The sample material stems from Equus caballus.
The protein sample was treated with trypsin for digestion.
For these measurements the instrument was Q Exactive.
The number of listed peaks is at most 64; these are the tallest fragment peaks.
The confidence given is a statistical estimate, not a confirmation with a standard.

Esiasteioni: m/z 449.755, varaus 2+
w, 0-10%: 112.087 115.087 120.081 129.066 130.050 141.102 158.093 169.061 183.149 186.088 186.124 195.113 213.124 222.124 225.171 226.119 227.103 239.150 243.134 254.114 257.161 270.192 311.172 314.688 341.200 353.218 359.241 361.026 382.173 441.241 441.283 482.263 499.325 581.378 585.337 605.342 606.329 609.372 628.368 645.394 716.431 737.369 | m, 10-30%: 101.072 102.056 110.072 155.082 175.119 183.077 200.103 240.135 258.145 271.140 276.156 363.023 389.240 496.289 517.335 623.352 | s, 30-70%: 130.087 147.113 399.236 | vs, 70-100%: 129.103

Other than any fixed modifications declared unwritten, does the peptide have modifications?
Yes, the following: cyclisation to pyroglutamate on the N-terminus.

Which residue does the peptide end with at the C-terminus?
Residue: lysine (K).

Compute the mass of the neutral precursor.
897.495 Da, the result of (m/z minus 1.00728) times 2.

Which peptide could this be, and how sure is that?
[Gln->pyro-Glu]-QAAQKLEK
Confidence in the match: very high, 99%

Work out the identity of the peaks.
129.103 y1-H2O+
147.113 y1+
130.087 y1-NH3+
399.236 AAQK internal
101.072 immonium Q
155.082 a2+
258.145 y2-H2O+
389.240 y3+
517.335 y4+
276.156 y2+
102.056 immonium E
271.140 AAQ internal
183.077 b2+
623.352 b6+
254.114 b3+
382.173 b4+
226.119 a3+
605.342 b6-H2O+
314.688 y5-NH3++
628.368 y5-NH3+
716.431 y6+
441.241 precursor-NH3++
645.394 y5+
441.283 AQKL internal
499.325 y4-H2O+
606.329 b6-NH3+

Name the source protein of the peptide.
Purine nucleoside phosphorylase (LOC100072592, A0A9L0SGN6), residues 422 to 429 (other genes whose proteins hold it: 1).

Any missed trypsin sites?
1, located after K5.

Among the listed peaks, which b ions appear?
b2, b3, b4 and b6.

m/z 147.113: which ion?
That's y1+ at m/z 147.113, in other words the last residue (K), charge 1+.